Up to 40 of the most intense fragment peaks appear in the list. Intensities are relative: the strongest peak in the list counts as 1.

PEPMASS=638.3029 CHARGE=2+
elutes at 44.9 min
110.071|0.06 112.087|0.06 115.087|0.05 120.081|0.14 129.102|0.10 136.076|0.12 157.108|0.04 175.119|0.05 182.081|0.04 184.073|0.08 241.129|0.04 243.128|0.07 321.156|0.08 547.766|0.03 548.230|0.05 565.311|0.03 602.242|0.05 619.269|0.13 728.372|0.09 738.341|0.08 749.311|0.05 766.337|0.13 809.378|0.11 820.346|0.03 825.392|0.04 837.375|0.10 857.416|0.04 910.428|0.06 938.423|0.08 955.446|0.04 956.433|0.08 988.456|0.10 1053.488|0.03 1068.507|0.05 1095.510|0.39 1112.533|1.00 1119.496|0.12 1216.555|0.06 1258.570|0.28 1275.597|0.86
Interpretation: RMMEAFATRY
Match confidence: high, 99%
Formula: C55H86N16O15S2
Error: +1.0 ppm
Matched intensity: 51%
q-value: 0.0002
From protein: Cytohesin-4 (CYTH4, Q9UIA0)
Position in protein: 162-171
Ions assigned:
112.087	immonium R-NH3
120.081	immonium F
136.076	immonium Y
182.081	y1
321.156	y2-NH3
547.766	b9^2
548.230	b4
602.242	b5-NH3
619.269	b5
728.372	y6
738.341	a6
749.311	b6-NH3
766.337	b6
809.378	a7
820.346	b7-NH3
837.375	b7
857.416	y7
910.428	a8
938.423	b8
988.456	y8
1119.496	y9
1275.597	precursor

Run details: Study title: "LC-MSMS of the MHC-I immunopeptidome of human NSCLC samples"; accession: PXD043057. Sample: Homo sapiens. Proteogenomic study of the MHC class I immunopeptidome of primary non-small cell lung cancer tumors, using sample-specific RNA-seq databases to identify MHC I-associated peptides and classify them as mutated or unmutated tumor antigens. All runs are tumor samples from individual patients, some injected twice, with no treatment or control groups. Conditions of this sample: material: lung tumor tissue; clinical group: non-small cell lung carcinoma; extract: MHC class I immunoprecipitation (W6/32), eluted peptides. No protease was used to prepare these peptides. Measured on orbitrap.